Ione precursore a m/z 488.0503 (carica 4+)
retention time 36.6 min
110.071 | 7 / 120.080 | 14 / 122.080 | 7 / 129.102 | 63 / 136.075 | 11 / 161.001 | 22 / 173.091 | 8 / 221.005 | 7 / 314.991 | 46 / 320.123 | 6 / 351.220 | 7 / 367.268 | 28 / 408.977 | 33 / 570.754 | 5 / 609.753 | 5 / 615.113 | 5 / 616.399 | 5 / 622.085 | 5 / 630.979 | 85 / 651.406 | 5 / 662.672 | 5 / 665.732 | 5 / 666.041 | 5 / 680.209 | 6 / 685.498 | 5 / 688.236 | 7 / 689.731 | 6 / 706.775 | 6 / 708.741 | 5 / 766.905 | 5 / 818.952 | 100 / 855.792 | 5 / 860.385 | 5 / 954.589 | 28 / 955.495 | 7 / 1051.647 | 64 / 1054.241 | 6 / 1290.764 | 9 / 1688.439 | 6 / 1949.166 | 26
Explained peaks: y1-18 (129.10) | a2 (173.09) | y10(3+) (351.22) | y5 (616.40) | y9 (954.59) | y10 (1051.65)
Proposed peptides:
1) AEKLKQSLPPGLAVKELK - 60%
Observed mass: 1948.172 Da

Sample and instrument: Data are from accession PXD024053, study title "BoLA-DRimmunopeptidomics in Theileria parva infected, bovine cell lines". The analysed material came from Bos taurus. The peptides were not produced by a protease digestion step.